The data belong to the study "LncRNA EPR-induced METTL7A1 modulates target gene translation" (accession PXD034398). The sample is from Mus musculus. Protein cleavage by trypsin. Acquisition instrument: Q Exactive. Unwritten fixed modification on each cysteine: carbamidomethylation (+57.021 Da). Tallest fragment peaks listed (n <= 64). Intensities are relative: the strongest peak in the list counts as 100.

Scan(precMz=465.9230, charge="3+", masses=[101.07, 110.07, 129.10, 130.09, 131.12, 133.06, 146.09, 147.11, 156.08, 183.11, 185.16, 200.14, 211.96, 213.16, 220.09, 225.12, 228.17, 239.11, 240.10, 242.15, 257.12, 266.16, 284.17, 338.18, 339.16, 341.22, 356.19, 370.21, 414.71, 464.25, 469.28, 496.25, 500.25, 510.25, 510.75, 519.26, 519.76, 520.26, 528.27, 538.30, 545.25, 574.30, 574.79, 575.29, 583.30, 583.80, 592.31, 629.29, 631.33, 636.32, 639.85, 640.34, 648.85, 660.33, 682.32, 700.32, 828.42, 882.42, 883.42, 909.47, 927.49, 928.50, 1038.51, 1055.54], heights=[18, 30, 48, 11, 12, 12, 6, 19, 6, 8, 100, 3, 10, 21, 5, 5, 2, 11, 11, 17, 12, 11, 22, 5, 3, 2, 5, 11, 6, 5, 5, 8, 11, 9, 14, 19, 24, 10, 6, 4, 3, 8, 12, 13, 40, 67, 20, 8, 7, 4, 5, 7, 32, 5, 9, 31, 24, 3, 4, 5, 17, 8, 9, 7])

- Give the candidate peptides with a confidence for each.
  - VLQQVKAESEHK: 99%

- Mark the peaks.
  185.16: a2
583.80: y10-17^2
129.10: y1-18
583.30: y10-18^2
648.85: y11^2
700.32: y6
110.07: imm H
828.42: y7
519.76: y9-17^2
284.17: y2
213.16: b2
592.31: y10^2
147.11: y1
101.07: imm Q
242.15: int LQ
927.49: y8
257.12: int QQ
370.21: int LQQ
130.09: y1-17
500.25: y4
266.16: y2-18
682.32: y6-18
629.29: y5
640.34: y11-17^2
1055.54: y9
414.71: y7^2
528.27: y9^2
639.85: y11-18^2
356.19: int QQV
464.25: y8^2
909.47: y8-18
469.28: b4
200.14: int KA
341.22: b3
228.17: int VK

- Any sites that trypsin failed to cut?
  Cleavage did not occur after K6; the total is 1.

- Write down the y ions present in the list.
  y1, y2, y4, y5, y6, y7, y8, y9, y10 and y11.

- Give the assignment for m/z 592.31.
  The signal at m/z 592.31 is annotated y10^2: the last 10 residues (QQVKAESEHK), charge 2+.

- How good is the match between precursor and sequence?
  Error in ppm: -3.3 (calculated m/z 465.9245).